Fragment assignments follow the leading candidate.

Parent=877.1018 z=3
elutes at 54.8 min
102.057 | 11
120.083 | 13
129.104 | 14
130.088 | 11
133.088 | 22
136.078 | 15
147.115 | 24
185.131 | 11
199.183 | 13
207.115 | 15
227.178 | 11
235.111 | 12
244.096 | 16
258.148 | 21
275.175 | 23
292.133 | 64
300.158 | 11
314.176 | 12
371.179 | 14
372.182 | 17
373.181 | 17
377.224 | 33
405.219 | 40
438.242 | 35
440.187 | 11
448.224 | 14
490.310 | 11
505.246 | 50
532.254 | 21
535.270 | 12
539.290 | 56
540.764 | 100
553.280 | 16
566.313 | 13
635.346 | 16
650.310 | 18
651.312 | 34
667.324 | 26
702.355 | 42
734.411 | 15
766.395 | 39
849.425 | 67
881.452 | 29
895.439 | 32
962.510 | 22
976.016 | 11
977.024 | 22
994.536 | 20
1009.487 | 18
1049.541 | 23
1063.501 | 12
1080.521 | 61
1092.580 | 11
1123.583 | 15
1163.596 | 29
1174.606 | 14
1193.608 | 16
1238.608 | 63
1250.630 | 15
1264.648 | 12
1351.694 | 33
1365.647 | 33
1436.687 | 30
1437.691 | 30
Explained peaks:
147.115 y1+ +K
275.175 y2+ +Q
438.242 y3+ +Y
539.290 y4+ +T
702.355 y5+ +Y
849.425 y6+ +F
962.510 y7+ +I
1049.541 y8+ +S
1163.596 y9+ +N
1250.630 y10+ +S
1365.647 y11+ +D
1436.687 y12+ +A
553.280 b5+
667.324 b6+ +N
766.395 b7+ +V
895.439 b8+ +E
448.224 b8++
1009.487 b9+ +N
505.246 b9++
1080.521 b10+ +A
540.764 b10++
1193.608 b11+ +L
1264.648 b12+ +A
129.104 y1-H2O+
130.088 y1-NH3+
258.148 y2-NH3+
535.270 b5-H2O+
1063.501 b10-NH3+
532.254 b10-NH3++
185.131 internal-AL
244.096 internal-EN
292.133 internal-YQ
300.158 internal-LAD
102.057 immonium E
120.083 immonium F
136.078 immonium Y
1437.691 y12+ M+1
Plausible peptides:
  NSHTINVENALADSNSIFYTYQK: 99%
PTMs: none
Monoisotopic mass: 2628.2456 Da
Precursor error: +14.4 ppm
Intensity explained: 66%
Bond coverage: 18 of 22
Stretches of unproven order: N1-I5

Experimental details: Recorded for this sample: material: bacterial cells; medium: meat simulation medium; time: exponential growth phase. Protein cleavage by trypsin. Which instrument and fragmentation? Q Exactive HF-X and HCD.